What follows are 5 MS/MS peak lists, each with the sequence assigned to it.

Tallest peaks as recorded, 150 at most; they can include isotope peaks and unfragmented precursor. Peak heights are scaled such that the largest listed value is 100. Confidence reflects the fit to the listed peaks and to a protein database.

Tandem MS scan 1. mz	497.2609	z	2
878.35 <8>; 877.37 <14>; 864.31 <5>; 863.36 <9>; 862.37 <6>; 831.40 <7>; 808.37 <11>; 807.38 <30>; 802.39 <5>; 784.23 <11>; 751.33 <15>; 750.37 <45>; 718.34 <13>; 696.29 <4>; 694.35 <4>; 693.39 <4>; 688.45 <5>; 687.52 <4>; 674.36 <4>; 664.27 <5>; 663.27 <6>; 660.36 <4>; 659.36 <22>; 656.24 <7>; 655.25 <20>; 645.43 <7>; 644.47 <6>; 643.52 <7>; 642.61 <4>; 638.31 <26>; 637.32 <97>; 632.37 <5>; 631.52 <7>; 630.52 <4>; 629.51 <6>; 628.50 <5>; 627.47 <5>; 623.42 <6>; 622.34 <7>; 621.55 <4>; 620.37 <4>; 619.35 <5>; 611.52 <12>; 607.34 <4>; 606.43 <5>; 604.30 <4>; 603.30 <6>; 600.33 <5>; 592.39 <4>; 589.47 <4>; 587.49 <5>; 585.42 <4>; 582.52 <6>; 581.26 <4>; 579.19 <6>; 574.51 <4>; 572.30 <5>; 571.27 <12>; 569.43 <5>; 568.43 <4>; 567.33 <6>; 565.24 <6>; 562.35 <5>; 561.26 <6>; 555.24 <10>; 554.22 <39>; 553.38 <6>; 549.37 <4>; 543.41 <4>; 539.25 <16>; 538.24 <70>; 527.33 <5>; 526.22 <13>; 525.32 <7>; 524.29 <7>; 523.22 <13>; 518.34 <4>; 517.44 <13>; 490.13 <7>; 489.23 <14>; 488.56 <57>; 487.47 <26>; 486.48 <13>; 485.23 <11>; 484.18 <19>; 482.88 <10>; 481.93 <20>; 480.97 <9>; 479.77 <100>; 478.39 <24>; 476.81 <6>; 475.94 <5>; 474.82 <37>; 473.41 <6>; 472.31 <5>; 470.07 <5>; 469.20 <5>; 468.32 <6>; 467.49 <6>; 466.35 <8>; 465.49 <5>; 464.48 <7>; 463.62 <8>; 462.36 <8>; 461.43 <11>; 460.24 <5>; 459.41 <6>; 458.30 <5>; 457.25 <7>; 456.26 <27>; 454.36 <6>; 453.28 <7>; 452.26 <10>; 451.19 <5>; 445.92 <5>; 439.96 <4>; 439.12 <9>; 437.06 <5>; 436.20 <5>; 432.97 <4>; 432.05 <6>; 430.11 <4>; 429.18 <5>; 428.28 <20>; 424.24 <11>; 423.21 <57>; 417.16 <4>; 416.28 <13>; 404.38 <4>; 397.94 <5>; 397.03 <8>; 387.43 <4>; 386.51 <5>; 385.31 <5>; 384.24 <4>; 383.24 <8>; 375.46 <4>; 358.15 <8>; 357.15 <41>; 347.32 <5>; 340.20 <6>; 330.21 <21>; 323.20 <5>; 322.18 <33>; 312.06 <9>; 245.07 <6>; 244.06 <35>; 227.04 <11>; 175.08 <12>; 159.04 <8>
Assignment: WGLVDTFR [confident, 99%]
Monoisotopic mass: 992.5080 Da; Backbone bonds with an ion: 7 of 7; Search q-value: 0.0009
Peak assignments: 175.08 = y1, 322.18 = y2, 423.21 = y3, 538.24 = y4, 637.32 = y5, 750.37 = y6, 807.38 = y7, 244.06 = b2, 357.15 = b3, 456.26 = b4, 571.27 = b5, 619.35 = y5-H2O, 428.28 = a4, 488.56 = p-H2O²⁺, 358.15 = b3 iso1, 424.24 = y3 iso1, 457.25 = b4 iso1, 539.25 = y4 iso1, 572.30 = b5 iso1, 638.31 = y5 iso1, 751.33 = y6 iso1, 808.37 = y7 iso1

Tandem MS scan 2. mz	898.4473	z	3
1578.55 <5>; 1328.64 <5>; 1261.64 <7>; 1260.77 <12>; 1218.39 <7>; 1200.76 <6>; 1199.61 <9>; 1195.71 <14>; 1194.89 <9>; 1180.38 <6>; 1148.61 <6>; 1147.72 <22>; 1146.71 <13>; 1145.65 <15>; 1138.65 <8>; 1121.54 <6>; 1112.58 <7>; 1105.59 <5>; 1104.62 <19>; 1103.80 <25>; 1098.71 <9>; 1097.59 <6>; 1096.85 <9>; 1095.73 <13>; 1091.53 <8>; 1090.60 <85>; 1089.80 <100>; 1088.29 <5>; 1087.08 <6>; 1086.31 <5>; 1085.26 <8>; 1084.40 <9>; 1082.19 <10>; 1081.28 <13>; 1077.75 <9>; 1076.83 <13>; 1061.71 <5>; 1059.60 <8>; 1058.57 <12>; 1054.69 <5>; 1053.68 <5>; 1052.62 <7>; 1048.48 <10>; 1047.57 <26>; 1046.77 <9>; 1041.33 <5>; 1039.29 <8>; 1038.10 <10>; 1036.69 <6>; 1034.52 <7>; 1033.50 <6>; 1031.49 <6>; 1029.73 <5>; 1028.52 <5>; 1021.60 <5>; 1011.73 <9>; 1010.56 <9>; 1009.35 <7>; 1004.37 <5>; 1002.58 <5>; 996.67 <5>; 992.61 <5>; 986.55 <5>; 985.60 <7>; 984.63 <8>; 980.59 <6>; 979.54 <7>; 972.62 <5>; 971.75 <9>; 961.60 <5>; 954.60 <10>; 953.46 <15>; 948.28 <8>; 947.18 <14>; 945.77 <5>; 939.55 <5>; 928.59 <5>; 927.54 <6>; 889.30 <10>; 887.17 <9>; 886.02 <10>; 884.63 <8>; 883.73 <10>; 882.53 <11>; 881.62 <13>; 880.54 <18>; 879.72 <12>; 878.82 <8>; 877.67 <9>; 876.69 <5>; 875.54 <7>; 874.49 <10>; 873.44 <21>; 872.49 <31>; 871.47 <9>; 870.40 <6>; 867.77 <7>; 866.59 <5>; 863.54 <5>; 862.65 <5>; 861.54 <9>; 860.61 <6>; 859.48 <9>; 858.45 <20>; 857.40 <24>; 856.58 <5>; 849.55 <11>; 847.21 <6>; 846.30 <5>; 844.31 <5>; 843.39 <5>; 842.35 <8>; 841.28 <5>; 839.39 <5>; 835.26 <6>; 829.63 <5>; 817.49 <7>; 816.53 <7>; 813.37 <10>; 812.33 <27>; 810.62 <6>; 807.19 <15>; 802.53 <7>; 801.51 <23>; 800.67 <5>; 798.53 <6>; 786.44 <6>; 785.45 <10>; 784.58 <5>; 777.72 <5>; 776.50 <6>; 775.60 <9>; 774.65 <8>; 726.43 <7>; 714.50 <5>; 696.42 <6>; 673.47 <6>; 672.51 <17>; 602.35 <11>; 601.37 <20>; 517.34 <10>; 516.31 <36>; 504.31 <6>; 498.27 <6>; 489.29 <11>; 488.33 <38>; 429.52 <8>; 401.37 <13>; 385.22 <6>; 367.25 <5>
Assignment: LMSAIPLNGVC(cam)DNYSWAEAISLLR [fairly confident, 90%]
Monoisotopic mass: 2692.3353 Da; Backbone bonds with an ion: 11 of 23; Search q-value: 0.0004
Peak assignments: 488.33 = y4, 601.37 = y5, 672.51 = y6, 801.51 = y7, 872.49 = y8, 1058.57 = y9, 1145.65 = y10, 849.55 = y14²⁺, 927.54 = y16²⁺, 984.63 = y17²⁺, 1089.80 = y19²⁺, 516.31 = b5, 726.43 = b7, 996.67 = b10, 947.18 = b17²⁺, 1011.73 = b18²⁺, 1103.80 = b20²⁺, 385.22 = b4-H2O, 498.27 = b5-H2O, 979.54 = b10-NH3, 1038.10 = b19-H2O²⁺, 401.37 = y3 or y7²⁺, 489.29 = y4 iso1, 517.34 = b5 iso1, 673.47 = y6 iso1, 802.53 = y7 iso1, 873.44 = y8 iso1, 1059.60 = y9 iso1, 1146.71 = y10 iso1

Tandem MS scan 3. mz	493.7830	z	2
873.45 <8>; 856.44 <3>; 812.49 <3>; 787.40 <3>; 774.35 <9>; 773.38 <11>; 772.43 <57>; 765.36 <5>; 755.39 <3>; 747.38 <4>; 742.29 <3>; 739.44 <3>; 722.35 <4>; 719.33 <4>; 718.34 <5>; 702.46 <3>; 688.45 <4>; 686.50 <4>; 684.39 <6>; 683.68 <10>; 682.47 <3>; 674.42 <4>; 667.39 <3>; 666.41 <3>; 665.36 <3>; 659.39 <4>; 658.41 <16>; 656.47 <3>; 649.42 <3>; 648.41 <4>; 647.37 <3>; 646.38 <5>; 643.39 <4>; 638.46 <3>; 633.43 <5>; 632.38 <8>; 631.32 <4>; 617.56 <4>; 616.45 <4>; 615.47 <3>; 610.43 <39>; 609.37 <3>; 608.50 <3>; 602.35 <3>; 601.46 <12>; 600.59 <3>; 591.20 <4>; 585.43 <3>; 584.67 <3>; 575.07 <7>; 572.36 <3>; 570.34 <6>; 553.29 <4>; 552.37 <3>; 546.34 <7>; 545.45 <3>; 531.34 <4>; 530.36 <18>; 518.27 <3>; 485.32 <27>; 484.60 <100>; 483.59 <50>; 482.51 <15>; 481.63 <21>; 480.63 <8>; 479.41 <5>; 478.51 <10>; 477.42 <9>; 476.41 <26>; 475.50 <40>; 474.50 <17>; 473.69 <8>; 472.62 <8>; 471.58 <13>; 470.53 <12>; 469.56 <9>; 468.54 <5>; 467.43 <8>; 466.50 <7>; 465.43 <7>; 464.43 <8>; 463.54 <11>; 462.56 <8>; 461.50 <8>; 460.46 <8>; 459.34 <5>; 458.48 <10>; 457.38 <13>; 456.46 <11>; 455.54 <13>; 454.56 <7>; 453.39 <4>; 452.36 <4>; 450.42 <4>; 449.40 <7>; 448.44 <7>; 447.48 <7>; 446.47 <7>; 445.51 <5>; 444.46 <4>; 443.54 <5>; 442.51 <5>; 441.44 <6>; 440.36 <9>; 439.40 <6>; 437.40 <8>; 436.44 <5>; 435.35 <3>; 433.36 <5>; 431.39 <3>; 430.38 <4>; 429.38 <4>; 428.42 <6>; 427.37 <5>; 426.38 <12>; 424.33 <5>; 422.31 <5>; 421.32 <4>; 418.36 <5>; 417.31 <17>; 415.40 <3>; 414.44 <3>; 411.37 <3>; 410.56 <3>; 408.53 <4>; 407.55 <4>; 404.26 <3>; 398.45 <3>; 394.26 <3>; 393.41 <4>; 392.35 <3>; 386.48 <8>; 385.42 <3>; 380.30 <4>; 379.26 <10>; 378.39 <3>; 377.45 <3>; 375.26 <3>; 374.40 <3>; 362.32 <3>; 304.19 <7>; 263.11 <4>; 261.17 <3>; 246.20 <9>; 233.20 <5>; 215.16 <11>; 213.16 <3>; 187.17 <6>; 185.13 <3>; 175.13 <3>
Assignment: ITNGAIIER [confident, 99%]
Monoisotopic mass: 985.5556 Da; Backbone bonds with an ion: 8 of 8; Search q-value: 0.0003
Peak assignments: 175.13 = y1, 304.19 = y2, 417.31 = y3, 530.36 = y4, 601.46 = y5, 658.41 = y6, 772.43 = y7, 873.45 = y8, 215.16 = b2, 457.38 = b5, 570.34 = b6, 812.49 = b8, 552.37 = b6-H2O, 553.29 = b6-NH3, 666.41 = b7-NH3, 187.17 = a2, 484.60 = p-H2O²⁺, 418.36 = y3 iso1, 531.34 = y4 iso1, 602.35 = y5 iso1, 659.39 = y6 iso1, 773.38 = y7 iso1

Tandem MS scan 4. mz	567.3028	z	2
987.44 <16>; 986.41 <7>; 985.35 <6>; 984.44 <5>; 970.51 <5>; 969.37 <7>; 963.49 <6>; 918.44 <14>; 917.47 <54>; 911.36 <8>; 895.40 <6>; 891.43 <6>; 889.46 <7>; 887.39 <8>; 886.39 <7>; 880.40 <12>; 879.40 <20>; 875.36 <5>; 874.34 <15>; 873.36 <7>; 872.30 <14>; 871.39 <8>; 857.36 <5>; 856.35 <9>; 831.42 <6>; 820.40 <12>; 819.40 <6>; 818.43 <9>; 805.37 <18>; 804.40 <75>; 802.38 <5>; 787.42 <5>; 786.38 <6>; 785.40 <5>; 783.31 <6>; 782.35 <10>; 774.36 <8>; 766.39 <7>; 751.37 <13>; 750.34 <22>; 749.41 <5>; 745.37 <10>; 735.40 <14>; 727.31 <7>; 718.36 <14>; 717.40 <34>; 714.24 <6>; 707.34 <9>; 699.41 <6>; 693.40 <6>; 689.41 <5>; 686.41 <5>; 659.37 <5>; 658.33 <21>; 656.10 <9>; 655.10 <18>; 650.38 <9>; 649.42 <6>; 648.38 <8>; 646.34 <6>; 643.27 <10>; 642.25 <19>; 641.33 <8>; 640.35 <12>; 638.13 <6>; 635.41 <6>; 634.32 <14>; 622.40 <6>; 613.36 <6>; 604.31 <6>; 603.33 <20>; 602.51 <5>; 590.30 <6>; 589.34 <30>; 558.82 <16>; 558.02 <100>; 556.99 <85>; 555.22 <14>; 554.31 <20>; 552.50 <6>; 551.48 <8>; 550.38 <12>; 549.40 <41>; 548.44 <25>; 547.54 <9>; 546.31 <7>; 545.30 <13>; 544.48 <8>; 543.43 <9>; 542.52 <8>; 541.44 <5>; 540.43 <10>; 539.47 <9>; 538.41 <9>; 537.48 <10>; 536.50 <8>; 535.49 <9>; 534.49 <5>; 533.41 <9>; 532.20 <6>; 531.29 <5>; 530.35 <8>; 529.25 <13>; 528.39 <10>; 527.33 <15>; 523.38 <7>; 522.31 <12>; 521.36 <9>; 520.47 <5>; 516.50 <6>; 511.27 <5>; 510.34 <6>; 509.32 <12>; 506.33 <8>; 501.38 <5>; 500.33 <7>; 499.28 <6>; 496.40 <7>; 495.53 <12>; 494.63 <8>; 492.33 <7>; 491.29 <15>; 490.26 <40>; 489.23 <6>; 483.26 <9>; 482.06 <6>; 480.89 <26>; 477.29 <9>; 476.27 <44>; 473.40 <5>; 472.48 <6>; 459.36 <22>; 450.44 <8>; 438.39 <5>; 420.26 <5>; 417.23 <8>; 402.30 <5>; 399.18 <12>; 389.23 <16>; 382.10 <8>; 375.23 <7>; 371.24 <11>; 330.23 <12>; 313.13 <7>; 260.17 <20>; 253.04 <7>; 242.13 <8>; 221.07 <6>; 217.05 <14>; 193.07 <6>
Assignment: TDLSQLSELK [confident, 99%]
Monoisotopic mass: 1132.5976 Da; Backbone bonds with an ion: 8 of 9; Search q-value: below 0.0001
Peak assignments: 260.17 = y2, 389.23 = y3, 476.27 = y4, 589.34 = y5, 717.40 = y6, 804.40 = y7, 917.47 = y8, 217.05 = b2, 330.23 = b3, 417.23 = b4, 545.30 = b5, 658.33 = b6, 745.37 = b7, 874.34 = b8, 987.44 = b9, 242.13 = y2-H2O, 371.24 = y3-H2O, 699.41 = y6-H2O, 786.38 = y7-H2O, 399.18 = b4-H2O, 640.35 = b6-H2O, 727.31 = b7-H2O, 856.35 = b8-H2O, 558.02 = p-H2O²⁺, 477.29 = y4 iso1, 590.30 = y5 iso1, 659.37 = b6 iso1, 718.36 = y6 iso1, 805.37 = y7 iso1, 875.36 = b8 iso1, 918.44 = y8 iso1

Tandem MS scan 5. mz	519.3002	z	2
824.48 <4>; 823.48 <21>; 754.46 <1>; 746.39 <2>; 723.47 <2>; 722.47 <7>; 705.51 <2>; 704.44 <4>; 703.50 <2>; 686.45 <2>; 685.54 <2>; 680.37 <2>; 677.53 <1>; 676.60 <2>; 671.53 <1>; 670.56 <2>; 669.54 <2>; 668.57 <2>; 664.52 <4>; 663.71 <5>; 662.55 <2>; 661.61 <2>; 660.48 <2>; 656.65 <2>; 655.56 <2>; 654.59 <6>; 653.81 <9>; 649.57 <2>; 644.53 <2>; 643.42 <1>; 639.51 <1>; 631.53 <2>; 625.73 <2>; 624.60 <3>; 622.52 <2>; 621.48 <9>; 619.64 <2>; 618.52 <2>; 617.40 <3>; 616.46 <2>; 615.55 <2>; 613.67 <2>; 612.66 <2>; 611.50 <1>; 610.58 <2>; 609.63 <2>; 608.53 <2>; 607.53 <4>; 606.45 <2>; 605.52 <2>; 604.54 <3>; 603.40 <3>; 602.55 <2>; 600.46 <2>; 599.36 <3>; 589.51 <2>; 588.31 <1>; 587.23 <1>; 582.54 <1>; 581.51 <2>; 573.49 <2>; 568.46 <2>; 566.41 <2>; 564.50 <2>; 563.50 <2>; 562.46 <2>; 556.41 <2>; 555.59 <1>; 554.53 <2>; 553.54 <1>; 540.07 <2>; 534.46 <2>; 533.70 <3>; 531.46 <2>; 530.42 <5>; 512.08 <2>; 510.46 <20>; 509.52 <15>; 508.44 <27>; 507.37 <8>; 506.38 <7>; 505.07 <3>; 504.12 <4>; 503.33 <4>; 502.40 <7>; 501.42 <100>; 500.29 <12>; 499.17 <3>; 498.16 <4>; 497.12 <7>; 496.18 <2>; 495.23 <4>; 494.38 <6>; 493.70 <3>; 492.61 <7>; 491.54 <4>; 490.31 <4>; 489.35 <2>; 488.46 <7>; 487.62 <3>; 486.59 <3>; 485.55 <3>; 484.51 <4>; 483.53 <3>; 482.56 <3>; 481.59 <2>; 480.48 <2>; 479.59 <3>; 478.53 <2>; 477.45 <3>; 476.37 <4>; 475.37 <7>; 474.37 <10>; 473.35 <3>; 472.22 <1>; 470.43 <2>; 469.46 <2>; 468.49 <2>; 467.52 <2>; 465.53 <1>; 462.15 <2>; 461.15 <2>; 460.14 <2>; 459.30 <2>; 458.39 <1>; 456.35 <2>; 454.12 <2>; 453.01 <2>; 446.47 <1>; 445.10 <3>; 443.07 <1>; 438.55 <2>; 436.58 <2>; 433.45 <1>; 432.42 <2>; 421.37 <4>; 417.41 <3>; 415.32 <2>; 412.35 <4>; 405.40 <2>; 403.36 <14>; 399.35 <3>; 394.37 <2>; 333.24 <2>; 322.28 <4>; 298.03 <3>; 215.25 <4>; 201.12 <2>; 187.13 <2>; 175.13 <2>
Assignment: LTTTLSVFR [confident, 99%]
Monoisotopic mass: 1036.5917 Da; Backbone bonds with an ion: 6 of 8; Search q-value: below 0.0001
Peak assignments: 322.28 = y2, 421.37 = y3, 508.44 = y4, 621.48 = y5, 722.47 = y6, 823.48 = y7, 215.25 = b2, 417.41 = b4, 530.42 = b5, 617.40 = b6, 403.36 = y3-H2O, 603.40 = y5-H2O, 399.35 = b4-H2O, 510.46 = p-H2O²⁺, 531.46 = b5 iso1, 622.52 = y5 iso1, 723.47 = y6 iso1, 824.48 = y7 iso1

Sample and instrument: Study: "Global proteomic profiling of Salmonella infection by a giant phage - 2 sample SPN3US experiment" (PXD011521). The protein sample was treated with trypsin for digestion. Data were collected on LTQ Orbitrap Velos. MS2 resolution: low (0.5 m/z tolerance).